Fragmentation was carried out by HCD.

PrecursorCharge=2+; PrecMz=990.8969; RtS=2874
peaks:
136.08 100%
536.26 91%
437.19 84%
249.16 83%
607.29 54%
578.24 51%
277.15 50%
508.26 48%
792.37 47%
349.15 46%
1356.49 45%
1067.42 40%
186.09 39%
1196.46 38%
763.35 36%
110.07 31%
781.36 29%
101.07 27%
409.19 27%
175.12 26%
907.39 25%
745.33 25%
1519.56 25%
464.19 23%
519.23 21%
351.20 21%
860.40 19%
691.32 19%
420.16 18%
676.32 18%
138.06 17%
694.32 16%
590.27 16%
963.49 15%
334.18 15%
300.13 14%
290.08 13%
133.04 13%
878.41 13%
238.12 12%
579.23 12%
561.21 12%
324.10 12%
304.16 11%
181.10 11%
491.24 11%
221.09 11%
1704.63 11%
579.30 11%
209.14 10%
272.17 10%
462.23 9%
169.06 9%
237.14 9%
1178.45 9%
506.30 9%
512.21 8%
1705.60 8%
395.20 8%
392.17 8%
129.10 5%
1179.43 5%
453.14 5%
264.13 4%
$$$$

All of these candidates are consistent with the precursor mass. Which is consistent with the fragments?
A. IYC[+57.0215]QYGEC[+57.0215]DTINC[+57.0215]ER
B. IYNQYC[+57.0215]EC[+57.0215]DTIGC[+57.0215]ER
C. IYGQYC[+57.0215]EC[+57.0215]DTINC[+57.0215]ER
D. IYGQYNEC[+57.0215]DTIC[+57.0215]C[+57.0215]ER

C = IYGQYC[+57.0215]EC[+57.0215]DTINC[+57.0215]ER. Matched b and y fragment ions: 12 for A, 5 for B, 15 for C and 9 for D.

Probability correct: 0.99
Fragment annotation: y1 (175.12), y2 (304.16), y3 (464.19), y4 (578.24), y5 (691.32), y6 (792.37), y7 (907.39), y8 (1067.42), y9 (1196.46), y10 (1356.49), y11 (1519.56), y13 (1704.63), b2 (277.15), b3 (334.18), b4 (462.23), y4-NH3 (561.21), y9-H2O (1178.45), y9-NH3 (1179.43), a2 (249.16), internal GQ (186.09), internal YG (221.09), internal C[+57.0215]E (290.08), internal YC[+57.0215] (324.10), internal YGQ (349.15), internal YC[+57.0215]E (453.14), internal YGQY (512.21), imm(Q) (101.07), imm(C(cam)) (133.04), imm(Y) (136.08)